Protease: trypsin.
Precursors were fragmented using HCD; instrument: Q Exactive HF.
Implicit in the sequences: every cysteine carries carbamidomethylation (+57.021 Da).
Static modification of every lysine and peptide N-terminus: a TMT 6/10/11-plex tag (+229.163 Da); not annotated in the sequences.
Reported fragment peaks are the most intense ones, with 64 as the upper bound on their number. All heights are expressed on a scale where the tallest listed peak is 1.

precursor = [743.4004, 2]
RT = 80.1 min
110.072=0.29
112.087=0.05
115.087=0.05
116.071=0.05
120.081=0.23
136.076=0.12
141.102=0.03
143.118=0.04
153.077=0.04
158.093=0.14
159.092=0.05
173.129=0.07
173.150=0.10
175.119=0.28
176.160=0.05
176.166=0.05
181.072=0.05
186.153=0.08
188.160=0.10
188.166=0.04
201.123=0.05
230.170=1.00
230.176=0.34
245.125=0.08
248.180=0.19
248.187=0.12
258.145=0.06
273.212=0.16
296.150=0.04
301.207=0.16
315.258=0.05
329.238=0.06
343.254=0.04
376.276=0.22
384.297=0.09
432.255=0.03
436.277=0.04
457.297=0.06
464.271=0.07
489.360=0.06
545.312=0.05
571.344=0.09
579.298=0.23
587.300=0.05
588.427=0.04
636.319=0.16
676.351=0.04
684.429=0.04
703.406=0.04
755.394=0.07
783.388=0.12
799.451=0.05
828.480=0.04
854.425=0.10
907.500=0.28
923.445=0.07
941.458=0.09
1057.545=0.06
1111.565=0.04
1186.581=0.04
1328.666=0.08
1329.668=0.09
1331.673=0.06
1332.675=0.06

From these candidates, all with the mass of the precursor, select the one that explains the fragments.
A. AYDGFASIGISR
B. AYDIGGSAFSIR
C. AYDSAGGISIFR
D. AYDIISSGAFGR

Best fit: A

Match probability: 0.99
Fragment ions: 112.09 is imm R-NH3, 120.08 is imm F, 136.08 is imm Y, 158.09 is y(1)-NH3, 175.12 is y(1), 230.17 is tag ion, 245.13 is y(2)-NH3, 258.15 is int SIG, 273.21 is a(1), 301.21 is b(1), 432.26 is y(4), 436.28 is a(2), 464.27 is b(2), 579.30 is b(3), 636.32 is b(4), 703.41 is y(7), 755.39 is a(5), 783.39 is b(5), 854.43 is b(6), 907.50 is y(9), 923.45 is b(7)-H2O, 941.46 is b(7), 1111.57 is b(9)